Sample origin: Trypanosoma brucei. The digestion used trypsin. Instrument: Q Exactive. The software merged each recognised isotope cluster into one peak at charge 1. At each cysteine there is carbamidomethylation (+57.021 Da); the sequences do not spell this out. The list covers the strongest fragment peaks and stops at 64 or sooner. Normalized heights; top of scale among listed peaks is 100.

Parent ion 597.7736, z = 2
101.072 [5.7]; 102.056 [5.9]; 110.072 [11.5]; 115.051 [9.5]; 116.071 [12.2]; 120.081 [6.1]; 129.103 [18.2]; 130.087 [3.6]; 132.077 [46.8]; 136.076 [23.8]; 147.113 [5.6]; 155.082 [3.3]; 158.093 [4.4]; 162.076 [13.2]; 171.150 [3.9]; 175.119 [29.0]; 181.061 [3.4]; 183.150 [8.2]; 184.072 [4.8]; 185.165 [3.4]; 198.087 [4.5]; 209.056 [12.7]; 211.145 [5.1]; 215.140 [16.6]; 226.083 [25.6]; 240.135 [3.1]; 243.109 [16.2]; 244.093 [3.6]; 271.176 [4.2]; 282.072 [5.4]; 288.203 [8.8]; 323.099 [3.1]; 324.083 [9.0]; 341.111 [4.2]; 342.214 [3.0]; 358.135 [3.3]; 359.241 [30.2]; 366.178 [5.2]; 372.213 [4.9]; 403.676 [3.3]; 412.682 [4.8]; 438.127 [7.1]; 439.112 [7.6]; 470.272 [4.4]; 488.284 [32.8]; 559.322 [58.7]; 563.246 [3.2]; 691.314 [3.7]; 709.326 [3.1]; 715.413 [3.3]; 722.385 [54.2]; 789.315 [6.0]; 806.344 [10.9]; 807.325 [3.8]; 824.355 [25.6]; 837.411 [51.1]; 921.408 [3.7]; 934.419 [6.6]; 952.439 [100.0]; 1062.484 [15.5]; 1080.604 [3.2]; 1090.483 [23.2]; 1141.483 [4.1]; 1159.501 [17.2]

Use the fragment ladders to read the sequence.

The precursor has m/z 597.7736 and charge 2+, which gives a neutral mass of 1193.533 Da.

We read the y series from the C-terminus, starting from water plus a proton (19.018):
y1 175.119: +156.101 = R
y2 288.203: +113.084 = L/I
y3 359.241: +71.038 = A
y4 488.284: +129.043 = E
y5 559.322: +71.038 = A
y6 722.385: +163.063 = Y
y7 837.411: +115.026 = D
y8 952.439: +115.028 = D
Going from the last y ion to the whole peptide (MH+): 242.10 = a gap consistent with N + Q

Beginning at a proton (1.007), read the b ions from the N-terminus:
b2 243.109: +242.102 = a gap consistent with N + Q
b3 358.135: +115.026 = D

Result: {242.102}DDYAEALR, incomplete where a mass is shown. I and L are not distinguished.

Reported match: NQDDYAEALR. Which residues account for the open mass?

NQ accounts for the 242.102 gap (calc. 242.102).
Whole peptide: calculated 1193.531 Da, measured 1193.533.

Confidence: 99%
Peak identities:
101.072	Imm-Q
102.056	Imm-E
136.076	Imm-Y
158.093	y1-NH3
175.119	y1
226.083	b2-NH3
243.109	b2
244.093	internal QD
271.176	y2-NH3
288.203	y2
341.111	b3-NH3
342.214	y3-NH3
358.135	b3
359.241	y3
470.272	y4-H2O
488.284	y4
559.322	y5
722.385	y6
837.411	y7
952.439	y8
1062.484	y9-H2O